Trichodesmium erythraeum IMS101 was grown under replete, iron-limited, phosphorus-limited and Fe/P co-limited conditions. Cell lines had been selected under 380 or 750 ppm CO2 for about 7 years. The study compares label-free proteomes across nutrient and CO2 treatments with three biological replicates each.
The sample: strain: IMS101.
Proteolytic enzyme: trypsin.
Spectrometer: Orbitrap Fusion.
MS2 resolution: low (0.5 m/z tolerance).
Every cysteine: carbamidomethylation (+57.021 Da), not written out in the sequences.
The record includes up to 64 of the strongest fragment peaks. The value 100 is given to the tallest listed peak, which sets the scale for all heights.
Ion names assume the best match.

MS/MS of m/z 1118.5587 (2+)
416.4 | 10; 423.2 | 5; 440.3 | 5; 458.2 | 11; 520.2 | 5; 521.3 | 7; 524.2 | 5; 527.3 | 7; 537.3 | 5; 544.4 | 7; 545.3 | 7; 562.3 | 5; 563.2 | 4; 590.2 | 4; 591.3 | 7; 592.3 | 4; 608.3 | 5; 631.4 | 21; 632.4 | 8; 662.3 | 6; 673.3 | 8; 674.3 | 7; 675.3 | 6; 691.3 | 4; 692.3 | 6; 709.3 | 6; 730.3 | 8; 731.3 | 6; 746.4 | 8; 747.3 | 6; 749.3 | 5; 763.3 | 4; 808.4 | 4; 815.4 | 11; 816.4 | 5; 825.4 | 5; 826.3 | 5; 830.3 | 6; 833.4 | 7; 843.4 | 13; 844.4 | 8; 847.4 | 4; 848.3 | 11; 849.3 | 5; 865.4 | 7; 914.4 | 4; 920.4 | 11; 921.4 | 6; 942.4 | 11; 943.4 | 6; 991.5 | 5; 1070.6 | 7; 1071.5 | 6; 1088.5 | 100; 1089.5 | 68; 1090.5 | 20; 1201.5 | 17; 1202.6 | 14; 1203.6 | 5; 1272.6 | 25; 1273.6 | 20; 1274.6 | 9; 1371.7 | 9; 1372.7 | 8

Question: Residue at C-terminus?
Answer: K, lysine.

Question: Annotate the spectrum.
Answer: 416.4: y4; 544.4: y5 +Q; 631.4: y6 +S; 746.4: y7 +D; 833.4: y8 +S; 920.4: y9 +S; 991.5: y10 +A; 1088.5: y11 +P; 1201.5: y12 +L; 1272.6: y13 +A; 1371.7: y14 +V; 865.4: b9; 527.3: y5-NH3; 815.4: y8-H2O; 1070.6: y11-H2O; 662.3: b7-H2O; 847.4: b9-H2O; 848.3: b9-NH3; 537.3: a6; 632.4: y6 iso1; 849.3: b9-NH3 iso1; 921.4: y9 iso1; 1089.5: y11 iso1; 1202.6: y12 iso1; 1273.6: y13 iso1; 1372.7: y14 iso1

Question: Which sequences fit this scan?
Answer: {"GVTSGYDNAVALPASSDSQGLVK": "99%"}

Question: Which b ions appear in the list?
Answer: b9.